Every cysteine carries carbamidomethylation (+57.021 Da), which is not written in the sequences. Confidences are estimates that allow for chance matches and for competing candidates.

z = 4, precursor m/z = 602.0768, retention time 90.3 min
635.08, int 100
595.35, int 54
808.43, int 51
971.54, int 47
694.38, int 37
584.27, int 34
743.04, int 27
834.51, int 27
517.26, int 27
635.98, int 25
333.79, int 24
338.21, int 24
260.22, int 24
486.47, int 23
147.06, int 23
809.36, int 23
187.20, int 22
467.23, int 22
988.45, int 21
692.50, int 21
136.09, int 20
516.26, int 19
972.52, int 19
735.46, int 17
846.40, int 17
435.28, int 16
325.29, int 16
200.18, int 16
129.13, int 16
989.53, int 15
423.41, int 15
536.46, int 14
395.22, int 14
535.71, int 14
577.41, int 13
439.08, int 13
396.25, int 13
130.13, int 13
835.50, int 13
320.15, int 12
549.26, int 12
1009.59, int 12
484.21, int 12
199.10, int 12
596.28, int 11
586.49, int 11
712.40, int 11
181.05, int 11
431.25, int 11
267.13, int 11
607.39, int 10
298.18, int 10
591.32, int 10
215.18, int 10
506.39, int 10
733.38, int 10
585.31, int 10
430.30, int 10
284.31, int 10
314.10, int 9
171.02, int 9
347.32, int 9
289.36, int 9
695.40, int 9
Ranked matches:
1) SLHEQVNITDPTVHVQALYIK | firm
Modifications: none; Elemental formula: C108H173N29O33; Monoisotopic mass: 2404.2751 Da; Intensity explained: 55%; Bonds covered: 16 of 20; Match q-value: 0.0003; From protein: AB hydrolase-1 domain-containing protein (LOC101265883, A0A3Q7F611); Residues: 232-252; Residues the ladder does not order: S1-H3, T12-V13, A17-L18
Matched peaks: [(147.06, "y1"), (260.22, "y2"), (423.41, "y3"), (607.39, "y5"), (735.46, "y6"), (834.51, "y7"), (971.54, "y8"), (486.47, "y8^2+"), (586.49, "y10^2+"), (635.08, "y11^2+"), (692.50, "y12^2+"), (743.04, "y13^2+"), (338.21, "b3"), (467.23, "b4"), (595.35, "b5"), (298.18, "b5^2+"), (694.38, "b6"), (808.43, "b7"), (129.13, "y1-H2O"), (320.15, "b3-H2O"), (136.09, "Imm-Y"), (596.28, "b5 isotope"), (695.40, "b6 isotope"), (809.36, "b7 isotope"), (835.50, "y7 isotope"), (972.52, "y8 isotope")]

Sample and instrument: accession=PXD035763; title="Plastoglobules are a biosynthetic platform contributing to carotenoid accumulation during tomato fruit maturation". The sample analysed here came from Solanum lycopersicum. Conditions of this sample: strain: Micro-Tom; material: fruit plastoglobules. Peptides were produced with trypsin as the protease. The instrument in this experiment was Orbitrap Exploris 480. The fragment scans are low resolution (about ±0.5 m/z).